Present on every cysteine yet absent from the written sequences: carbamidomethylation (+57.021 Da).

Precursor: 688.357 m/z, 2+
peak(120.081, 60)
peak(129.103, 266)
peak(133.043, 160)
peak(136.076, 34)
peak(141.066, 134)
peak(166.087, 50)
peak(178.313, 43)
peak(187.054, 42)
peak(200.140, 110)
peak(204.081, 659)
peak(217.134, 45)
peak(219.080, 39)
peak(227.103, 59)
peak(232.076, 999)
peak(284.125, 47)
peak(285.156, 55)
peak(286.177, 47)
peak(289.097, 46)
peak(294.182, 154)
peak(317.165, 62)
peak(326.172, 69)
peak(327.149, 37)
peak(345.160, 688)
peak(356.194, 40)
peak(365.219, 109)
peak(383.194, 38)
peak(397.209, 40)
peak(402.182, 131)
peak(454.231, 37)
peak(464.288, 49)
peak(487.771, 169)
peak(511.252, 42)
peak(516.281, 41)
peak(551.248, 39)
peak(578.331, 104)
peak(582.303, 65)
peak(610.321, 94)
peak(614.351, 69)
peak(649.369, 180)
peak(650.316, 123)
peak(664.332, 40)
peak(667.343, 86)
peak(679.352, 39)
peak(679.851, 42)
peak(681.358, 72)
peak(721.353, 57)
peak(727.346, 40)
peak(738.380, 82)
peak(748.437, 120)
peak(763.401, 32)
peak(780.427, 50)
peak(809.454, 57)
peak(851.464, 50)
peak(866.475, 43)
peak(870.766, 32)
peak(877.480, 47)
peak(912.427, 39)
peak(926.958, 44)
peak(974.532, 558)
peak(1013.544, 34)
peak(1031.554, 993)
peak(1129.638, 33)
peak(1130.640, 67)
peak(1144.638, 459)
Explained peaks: 120.081 is immonium F | 133.043 is a1 | 166.087 is y1 | 200.140 is int. AK | 204.081 is a2 | 227.103 is int. PE | 232.076 is b2 | 284.125 is int. GPE | 285.156 is int. VAN | 294.182 is y2 | 317.165 is a3 | 326.172 is int. PEV | 327.149 is b3-H2O | 345.160 is b3 | 356.194 is int. ANVA | 365.219 is y3 | 383.194 is int. GPEV | 397.209 is int. LGPE | 402.182 is b4 | 464.288 is y4 | 487.771 is y9++ | 511.252 is int. PEVAN | 516.281 is y10++ | 578.331 is y5 | 610.321 is int. PEVANV | 649.369 is y6 | 679.352 is parent-H2O++ | 679.851 is parent-H2O++ M+1 | 727.346 is b7 | 748.437 is y7 | 877.480 is y8 | 912.427 is b9 | 974.532 is y9 | 1013.544 is y10-H2O | 1031.554 is y10 | 1144.638 is y11
Best hit: CALGPEVANVAKF
Est. probability: 99%
Formula: C61H98N16O18S; Intensity explained: 79%; Bonds covered: 11 of 12; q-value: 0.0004; Organism: Homo sapiens; Cleavage: one end was not made by the enzyme; Order taken from the database: C1-A2

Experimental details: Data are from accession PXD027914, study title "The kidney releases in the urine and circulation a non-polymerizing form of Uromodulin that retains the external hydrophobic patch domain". Taxon: Homo sapiens. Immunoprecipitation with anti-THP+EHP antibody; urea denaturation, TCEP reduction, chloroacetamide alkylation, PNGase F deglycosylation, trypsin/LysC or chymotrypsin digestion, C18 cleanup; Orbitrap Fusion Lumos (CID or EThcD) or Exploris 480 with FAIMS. Recorded for this sample: method: Orbitrap Fusion Lumos, chymotrypsin digest, EThcD. Peptides were produced with chymotrypsin as the protease. The data were collected using HCD fragmentation.